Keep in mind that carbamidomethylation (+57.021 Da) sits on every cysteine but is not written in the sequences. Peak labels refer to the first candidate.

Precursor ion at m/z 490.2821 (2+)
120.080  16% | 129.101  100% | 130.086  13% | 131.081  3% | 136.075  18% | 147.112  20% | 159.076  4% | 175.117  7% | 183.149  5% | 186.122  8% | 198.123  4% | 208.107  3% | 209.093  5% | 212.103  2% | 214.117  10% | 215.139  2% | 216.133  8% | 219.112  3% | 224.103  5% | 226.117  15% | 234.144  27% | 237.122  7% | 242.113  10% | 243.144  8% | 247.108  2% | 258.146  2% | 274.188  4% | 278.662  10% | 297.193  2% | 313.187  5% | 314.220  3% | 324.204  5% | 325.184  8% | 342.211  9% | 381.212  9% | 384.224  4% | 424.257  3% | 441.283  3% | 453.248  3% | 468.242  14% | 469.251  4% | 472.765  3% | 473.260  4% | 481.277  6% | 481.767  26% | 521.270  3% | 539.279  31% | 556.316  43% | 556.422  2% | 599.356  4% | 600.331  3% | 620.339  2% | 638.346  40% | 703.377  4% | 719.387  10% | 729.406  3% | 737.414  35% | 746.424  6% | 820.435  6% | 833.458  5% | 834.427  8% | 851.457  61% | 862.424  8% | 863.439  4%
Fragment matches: y1-H2O 129.101 | y8 851.457 | y6 638.346 | y7 737.414 | y5 539.279 | y2 234.144 | prec-NH3 2+ 481.767 | y1 147.112 | imm(F) 120.080 | b2-NH3 226.117 | y4 468.242 | y1-NH3 130.086 | internal NV 214.117 | b3 342.211 | y3 381.212 | b2 243.144 | y2-H2O 216.133 | y8-NH3 834.427 | internal NV-CO 186.122 | b3-NH3 325.184 | prec-H2O 2+ 481.277 | b3-H2O 324.204 | internal NVV 313.187 | internal AS 159.076 | internal NVVA 384.224 | y5-H2O 521.270 | b4 441.283 | internal AS-CO 131.081 | a3 314.220 | b4-NH3 424.257 | internal VAS 258.146 | y6-H2O 620.339
Candidate: KNVVASFSK
Estimated confidence: near certain
Calculated mass: 978.5498 Da
Precursor mass error: -0.2 ppm
Explained intensity: 72%
Backbone bonds with an ion: 8 of 8
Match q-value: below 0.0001
From protein: PX domain-containing protein (snx-6, D9PTP5)
Location: 310-318
Precursor neutral mass: 978.550 Da
Residues the ladder does not order: none

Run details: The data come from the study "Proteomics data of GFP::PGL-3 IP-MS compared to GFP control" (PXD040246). Taxonomy: Caenorhabditis elegans. Conditions of this sample: material: embryos; treatment: heat stress (26 °C); extract: GFP-Trap immunoprecipitation. For digestion, trypsin was used. Instrument = Orbitrap Exploris 480; fragmentation = HCD.